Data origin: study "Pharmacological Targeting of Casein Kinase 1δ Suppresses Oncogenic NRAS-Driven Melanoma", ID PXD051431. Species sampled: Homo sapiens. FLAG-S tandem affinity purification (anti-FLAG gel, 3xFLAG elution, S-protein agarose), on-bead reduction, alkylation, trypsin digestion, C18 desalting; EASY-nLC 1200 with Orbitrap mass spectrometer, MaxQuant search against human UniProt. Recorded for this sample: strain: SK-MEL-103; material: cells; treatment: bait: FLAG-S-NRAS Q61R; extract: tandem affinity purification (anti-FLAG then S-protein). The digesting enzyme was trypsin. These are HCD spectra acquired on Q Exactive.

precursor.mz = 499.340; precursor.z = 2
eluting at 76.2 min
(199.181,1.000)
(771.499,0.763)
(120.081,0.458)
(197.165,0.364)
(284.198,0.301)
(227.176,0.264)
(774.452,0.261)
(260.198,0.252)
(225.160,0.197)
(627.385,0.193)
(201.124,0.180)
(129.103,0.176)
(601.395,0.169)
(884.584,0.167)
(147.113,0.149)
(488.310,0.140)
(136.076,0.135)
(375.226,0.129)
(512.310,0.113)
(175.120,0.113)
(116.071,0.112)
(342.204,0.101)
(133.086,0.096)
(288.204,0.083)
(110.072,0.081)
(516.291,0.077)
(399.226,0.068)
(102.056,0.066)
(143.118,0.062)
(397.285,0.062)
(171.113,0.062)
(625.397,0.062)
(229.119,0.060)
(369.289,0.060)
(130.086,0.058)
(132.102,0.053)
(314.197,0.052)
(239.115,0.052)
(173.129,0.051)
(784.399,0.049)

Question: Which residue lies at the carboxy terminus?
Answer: K (lysine).

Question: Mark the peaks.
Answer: 147.113 y1; 260.198 y2; 375.226 y3; 488.310 y4; 601.395 y5; 771.499 y7; 884.584 y8; 227.176 b2; 284.198 b3; 397.285 b4; 129.103 y1-H2O; 130.086 y1-NH3; 199.181 a2; 369.289 a4; 143.118 internal LG-CO; 171.113 internal LG; 201.124 internal LD-CO; 229.119 internal LD; 342.204 internal LLD

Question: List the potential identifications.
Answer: LLGLLLDLK
Match probability: 99%

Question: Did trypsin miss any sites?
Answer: None present.

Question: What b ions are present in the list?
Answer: b2, b3 and b4.

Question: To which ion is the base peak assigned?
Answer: The ion at m/z 199.181 is a2, corresponding to the first 2 residues (LL), charge 1+, minus CO.